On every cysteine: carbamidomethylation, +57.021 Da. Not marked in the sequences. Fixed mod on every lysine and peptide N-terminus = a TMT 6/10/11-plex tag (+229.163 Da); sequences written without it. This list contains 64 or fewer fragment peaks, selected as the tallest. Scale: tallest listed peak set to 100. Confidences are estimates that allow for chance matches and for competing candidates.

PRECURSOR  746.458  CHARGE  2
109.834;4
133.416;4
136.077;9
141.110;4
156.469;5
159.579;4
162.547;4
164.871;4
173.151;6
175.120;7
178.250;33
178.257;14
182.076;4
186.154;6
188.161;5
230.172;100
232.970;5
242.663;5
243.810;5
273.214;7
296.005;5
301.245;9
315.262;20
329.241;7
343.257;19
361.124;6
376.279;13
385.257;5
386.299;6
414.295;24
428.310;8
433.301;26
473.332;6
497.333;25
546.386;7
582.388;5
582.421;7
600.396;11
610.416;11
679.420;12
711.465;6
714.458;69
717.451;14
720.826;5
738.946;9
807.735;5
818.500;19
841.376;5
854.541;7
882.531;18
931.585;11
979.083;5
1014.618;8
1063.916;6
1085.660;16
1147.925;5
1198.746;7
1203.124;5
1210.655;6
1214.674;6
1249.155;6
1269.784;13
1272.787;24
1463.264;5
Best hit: LAM[Oxidation]LTGNIGK
Assignment confidence: 0.95
Not ruled out: none in contention
Calculated mass: 1490.8896 Da
Explained intensity: 55%
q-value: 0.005
Residues whose order the peaks leave open: G6-N7
Peak assignments:
109.834;4 [unknown]
133.416;4 [unknown]
136.077;9 [unknown]
141.110;4 [unknown]
156.469;5 [unknown]
159.579;4 [unknown]
162.547;4 [unknown]
164.871;4 [unknown]
173.151;6 [unknown]
175.120;7 [unknown]
178.250;33 [unknown]
178.257;14 [unknown]
182.076;4 [unknown]
186.154;6 [unknown]
188.161;5 [unknown]
230.172;100 [cleaved tag]
232.970;5 [unknown]
242.663;5 [unknown]
243.810;5 [unknown]
273.214;7 [unknown]
296.005;5 [unknown]
301.245;9 [unknown]
315.262;20 [a1]
329.241;7 [unknown]
343.257;19 [b1]
361.124;6 [unknown]
376.279;13 [y1]
385.257;5 [unknown]
386.299;6 [a2]
414.295;24 [b2]
428.310;8 [unknown]
433.301;26 [y2]
473.332;6 [unknown]
497.333;25 [b3-CH4SO]
546.386;7 [y3]
582.388;5 [unknown]
582.421;7 [unknown]
600.396;11 [unknown]
610.416;11 [b4-CH4SO]
679.420;12 [unknown]
711.465;6 [b5-CH4SO]
714.458;69 [p-CH4SO^2+]
717.451;14 [y5]
720.826;5 [unknown]
738.946;9 [unknown]
807.735;5 [unknown]
818.500;19 [y6]
841.376;5 [unknown]
854.541;7 [unknown]
882.531;18 [b7-CH4SO]
931.585;11 [y7]
979.083;5 [unknown]
1014.618;8 [y8-CH4SO]
1063.916;6 [unknown]
1085.660;16 [y9-CH4SO]
1147.925;5 [unknown]
1198.746;7 [unknown]
1203.124;5 [unknown]
1210.655;6 [unknown]
1214.674;6 [unknown]
1249.155;6 [unknown]
1269.784;13 [unknown]
1272.787;24 [unknown]
1463.264;5 [unknown]

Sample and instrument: organism=Desulfitobacterium hafniense DCB-2. The sample: strain: DCB-2; material: cells; extract: OFF-Gel peptide fraction; fraction: 12. Digestion: trypsin. MS instrument: Orbitrap Fusion Lumos | fragmentation: HCD.